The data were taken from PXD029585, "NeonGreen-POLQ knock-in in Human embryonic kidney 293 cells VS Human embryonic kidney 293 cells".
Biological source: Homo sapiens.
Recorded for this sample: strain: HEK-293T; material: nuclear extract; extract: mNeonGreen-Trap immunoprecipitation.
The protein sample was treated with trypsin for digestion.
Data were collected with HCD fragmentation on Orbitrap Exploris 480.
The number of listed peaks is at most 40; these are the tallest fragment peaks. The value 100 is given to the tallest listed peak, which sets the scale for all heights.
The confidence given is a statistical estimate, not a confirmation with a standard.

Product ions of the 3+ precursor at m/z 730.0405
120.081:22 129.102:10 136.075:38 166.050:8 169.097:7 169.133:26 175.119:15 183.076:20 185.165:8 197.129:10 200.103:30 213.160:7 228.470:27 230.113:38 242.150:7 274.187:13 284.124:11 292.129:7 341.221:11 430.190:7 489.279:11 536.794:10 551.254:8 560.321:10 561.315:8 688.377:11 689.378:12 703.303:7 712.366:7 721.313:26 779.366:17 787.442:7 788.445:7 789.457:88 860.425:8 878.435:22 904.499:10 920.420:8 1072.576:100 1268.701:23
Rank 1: AQPSSASYQPVPADPFAIVSR, 0.90
Modified residues: none
Elemental formula: C98H150N26O31
Theoretical neutral mass: 2187.0960 Da
Precursor mass error: +1.7 ppm
Share of listed intensity explained: 62%
Backbone bonds with an ion: 6 of 20
Protein: Angiomotin (AMOT, Q4VCS5)
Position in protein: 413-433
Observed mass: 2187.100 Da
Identified fragments:
| m/z | ion |
|---|---|
| 120.081 | F immonium |
| 136.075 | Y immonium |
| 169.097 | int PA |
| 169.133 | int PV-CO |
| 175.119 | y1+ |
| 183.076 | b2-NH3+ |
| 185.165 | int IV-CO |
| 197.129 | int PV |
| 200.103 | b2+ |
| 213.160 | int IV |
| 284.124 | int PAD |
| 292.129 | int YQ |
| 430.190 | int PSSAS |
| 536.794 | y10++ |
| 789.457 | y7+ |
| 904.499 | y8+ |
| 920.420 | b9+ |
| 1072.576 | y10+ |
| 1268.701 | y12+ |